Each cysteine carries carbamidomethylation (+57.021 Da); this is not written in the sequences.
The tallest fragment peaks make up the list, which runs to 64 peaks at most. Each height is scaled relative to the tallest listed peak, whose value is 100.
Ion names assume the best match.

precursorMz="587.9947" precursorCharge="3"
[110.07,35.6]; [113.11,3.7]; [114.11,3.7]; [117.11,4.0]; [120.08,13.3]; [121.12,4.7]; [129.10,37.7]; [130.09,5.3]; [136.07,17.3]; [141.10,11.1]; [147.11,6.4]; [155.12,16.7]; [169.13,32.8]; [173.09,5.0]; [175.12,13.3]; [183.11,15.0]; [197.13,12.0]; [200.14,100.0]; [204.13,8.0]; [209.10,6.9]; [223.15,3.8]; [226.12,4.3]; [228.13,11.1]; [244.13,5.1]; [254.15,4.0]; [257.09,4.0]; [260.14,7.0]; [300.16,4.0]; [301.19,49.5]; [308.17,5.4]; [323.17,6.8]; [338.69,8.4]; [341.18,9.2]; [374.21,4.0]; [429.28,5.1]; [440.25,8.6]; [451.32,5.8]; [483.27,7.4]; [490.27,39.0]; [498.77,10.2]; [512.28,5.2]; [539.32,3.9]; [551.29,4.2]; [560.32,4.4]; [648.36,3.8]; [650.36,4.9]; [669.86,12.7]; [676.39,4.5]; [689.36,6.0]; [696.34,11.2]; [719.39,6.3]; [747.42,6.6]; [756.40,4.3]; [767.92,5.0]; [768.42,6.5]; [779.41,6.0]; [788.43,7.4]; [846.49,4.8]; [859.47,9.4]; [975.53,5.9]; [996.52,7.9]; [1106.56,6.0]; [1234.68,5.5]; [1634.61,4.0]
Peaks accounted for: y1+ at 147.11 | y2+ at 204.13 | y3+ at 301.19 | y4+ at 429.28 | y5+ at 560.32 | y6+ at 689.36 | y7+ at 788.43 | y8+ at 859.47 | y9+ at 996.52 | y9++ at 498.77 | y13++ at 669.86 | y14++ at 719.39 | y15++ at 767.92 | b2+ at 228.13 | y1-H2O+ at 129.10 | y1-NH3+ at 130.09 | a2+ at 200.14 | internal PV-CO at 169.13 | internal PV at 197.13 | internal HA at 209.10 | internal VGS-H2O at 226.12 | internal VGS at 244.13 | internal PVG at 254.15 | internal MK at 260.14 | internal AVE at 300.16 | internal VHA at 308.17 | internal PVGS at 341.18 | internal PVGSV at 440.25 | internal PVGSVV at 539.32 | imm H at 110.07 | y15++ 13C at 768.42
Possible peptides:
#1 NIPVGSVVHAVEMKPGK (confidence 0.99)
PTMs: none
Theoretical neutral mass: 1760.9607 Da
Error: +0.9 ppm
Measured neutral mass: 1760.962 Da

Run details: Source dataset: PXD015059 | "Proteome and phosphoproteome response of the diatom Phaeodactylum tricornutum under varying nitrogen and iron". Conditions of this sample: organism: Phaeodactylum tricornutum; material: cells. Proteolysis was carried out with trypsin. The data come from LTQ Orbitrap Velos.